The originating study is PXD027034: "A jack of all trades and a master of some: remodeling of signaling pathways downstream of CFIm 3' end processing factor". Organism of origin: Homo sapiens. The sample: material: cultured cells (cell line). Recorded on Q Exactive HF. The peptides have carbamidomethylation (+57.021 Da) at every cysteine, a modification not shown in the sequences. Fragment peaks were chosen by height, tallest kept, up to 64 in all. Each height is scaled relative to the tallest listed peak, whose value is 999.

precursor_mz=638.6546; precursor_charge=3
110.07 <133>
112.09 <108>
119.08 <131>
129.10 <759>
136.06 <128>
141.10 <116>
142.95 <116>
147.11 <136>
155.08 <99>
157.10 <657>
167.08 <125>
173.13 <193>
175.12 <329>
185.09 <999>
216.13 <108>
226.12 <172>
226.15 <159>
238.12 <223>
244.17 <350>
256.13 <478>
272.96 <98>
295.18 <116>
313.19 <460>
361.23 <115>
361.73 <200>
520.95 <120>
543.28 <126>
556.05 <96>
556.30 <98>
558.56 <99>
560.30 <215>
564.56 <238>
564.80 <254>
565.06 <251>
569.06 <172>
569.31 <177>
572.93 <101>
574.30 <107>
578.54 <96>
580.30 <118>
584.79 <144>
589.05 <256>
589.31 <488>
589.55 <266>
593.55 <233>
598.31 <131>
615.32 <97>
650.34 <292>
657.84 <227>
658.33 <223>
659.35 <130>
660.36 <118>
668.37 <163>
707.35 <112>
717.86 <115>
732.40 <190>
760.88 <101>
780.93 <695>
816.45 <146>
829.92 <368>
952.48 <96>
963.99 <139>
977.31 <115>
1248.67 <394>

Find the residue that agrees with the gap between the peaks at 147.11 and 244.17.
For a gap of 97.06, the match is proline (P), with residue mass 97.05.

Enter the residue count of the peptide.
Residue count: 19.

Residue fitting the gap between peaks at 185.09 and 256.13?
Observed 71.04, residue mass 71.04, matched to alanine (A).

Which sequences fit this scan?
SPAPGAPTRSPSTPAKS(ph)PK [secure, 98%]

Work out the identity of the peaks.
112.09 (imm R-NH3), 129.10 (y1-H2O), 147.11 (y1), 157.10 (a2), 167.08 (b2-H2O), 185.09 (b2), 226.12 (internal APG), 226.15 (y2-H2O), 238.12 (b3-H2O), 244.17 (y2), 256.13 (b3), 313.19 (y3-H3PO4), 668.37 (y13-H3PO4^2), 707.35 (y6), 732.40 (y15-H3PO4^2), 780.93 (y16-H3PO4^2), 816.45 (y17-H3PO4^2), 829.92 (y16^2)